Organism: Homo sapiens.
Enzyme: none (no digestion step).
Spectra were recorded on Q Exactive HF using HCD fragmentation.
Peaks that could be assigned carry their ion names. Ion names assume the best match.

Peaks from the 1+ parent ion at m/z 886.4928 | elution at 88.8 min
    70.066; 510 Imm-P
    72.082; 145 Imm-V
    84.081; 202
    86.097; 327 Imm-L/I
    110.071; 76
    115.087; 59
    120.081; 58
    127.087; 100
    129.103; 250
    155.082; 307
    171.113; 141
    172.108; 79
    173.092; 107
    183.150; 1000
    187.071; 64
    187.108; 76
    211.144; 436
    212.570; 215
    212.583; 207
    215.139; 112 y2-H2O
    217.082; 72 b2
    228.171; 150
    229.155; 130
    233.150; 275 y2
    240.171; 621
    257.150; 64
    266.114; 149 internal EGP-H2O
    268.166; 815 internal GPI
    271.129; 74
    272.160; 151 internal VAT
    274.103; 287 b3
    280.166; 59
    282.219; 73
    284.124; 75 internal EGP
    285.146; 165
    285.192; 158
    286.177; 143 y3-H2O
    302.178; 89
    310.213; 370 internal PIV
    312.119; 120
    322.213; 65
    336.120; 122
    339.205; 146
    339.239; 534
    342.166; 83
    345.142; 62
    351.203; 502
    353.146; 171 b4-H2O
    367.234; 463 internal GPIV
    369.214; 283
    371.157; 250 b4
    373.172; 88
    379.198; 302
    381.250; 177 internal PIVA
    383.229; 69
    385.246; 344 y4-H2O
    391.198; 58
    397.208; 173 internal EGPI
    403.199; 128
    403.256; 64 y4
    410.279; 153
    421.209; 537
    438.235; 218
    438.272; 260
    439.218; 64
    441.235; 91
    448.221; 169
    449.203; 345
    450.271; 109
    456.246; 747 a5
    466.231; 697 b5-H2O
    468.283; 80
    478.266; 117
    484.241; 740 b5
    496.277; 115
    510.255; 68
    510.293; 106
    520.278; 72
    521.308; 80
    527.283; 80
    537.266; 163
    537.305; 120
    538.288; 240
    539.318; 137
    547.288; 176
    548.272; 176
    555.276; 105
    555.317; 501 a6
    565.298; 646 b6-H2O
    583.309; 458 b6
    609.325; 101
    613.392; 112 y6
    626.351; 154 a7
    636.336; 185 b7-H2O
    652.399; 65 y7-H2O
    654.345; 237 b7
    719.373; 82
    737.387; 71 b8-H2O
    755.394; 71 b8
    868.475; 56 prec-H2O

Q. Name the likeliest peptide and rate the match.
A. SEGPIVATL (99%)

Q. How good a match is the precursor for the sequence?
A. Calculation gives m/z 886.4880, hence an error of +5.4 ppm.

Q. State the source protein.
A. WD repeat-containing protein 62 (WDR62, O43379), residues 1232 to 1240.

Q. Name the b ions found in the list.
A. b2, b3, b4, b5, b6, b7 and b8.

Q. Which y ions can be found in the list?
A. y2, y4 and y6.